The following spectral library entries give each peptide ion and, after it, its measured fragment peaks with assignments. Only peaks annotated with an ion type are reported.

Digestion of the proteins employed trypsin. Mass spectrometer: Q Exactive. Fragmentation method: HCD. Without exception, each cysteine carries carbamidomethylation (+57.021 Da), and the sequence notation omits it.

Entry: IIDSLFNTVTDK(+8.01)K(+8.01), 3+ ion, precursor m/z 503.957
120.081 1.000 "imm F", 137.117 0.703 "y1-H2O", 155.127 0.197 "y1", 173.129 0.405 "int. SL-CO", 175.072 0.067 "int. DS-CO", 199.181 0.844 "a2", 201.124 0.300 "int. SL", 203.066 0.143 "int. DS"
227.175 0.217 "b2", 229.118 0.168 "int. ID", 291.237 0.365 "y2", 298.140 0.405 "int. IDS-H2O", 316.150 0.271 "int. IDS", 507.315 0.200 "y4", 606.378 0.066 "y5", 642.343 0.133 "y11²⁺"
707.427 0.251 "y6", 803.458 0.087 "y7-H2O", 821.471 0.322 "y7", 951.519 0.065 "y8-NH3", 968.537 0.291 "y8"
Confidence: 0.99

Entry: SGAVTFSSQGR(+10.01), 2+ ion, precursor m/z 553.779
101.071 0.268 "imm Q", 120.081 0.377 "imm F", 145.061 0.408 "b2", 185.128 0.608 "y1", 216.098 0.786 "b3", 544.271 0.429 "y5", 691.341 0.477 "y6", 792.389 1.000 "y7"
Confidence: 0.99

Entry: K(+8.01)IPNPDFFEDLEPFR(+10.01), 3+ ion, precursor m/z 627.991
102.055 0.115 "imm E", 120.081 1.000 "imm F", 185.128 0.240 "y1", 201.124 0.107 "int. DL-CO", 211.144 0.038 "int. IP", 212.104 0.195 "int. PN", 213.088 0.141 "int. PD", 229.118 0.061 "int. DL"
250.200 0.038 "b2", 424.183 0.055 "int. FFE", 429.249 0.492 "y3", 461.294 0.042 "b4", 540.278 0.043 "y4-H2O", 558.289 0.175 "y4", 571.251 0.040 "int. PNPDF", 606.299 0.049 "b10²⁺"
671.373 0.165 "y5", 673.372 0.049 "b6", 786.399 0.244 "y6", 820.449 0.050 "b7", 915.440 0.151 "y7", 967.503 0.042 "b8"
Confidence: 0.99

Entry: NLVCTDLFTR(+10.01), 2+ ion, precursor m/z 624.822
120.081 0.297 "imm F", 185.128 0.310 "y1", 200.140 1.000 "a2", 228.135 0.514 "b2", 327.202 0.156 "b3", 546.328 0.283 "y4", 661.355 0.054 "y5", 762.401 0.149 "y6"
922.435 0.569 "y7", 1021.503 0.417 "y8"
Confidence: 0.99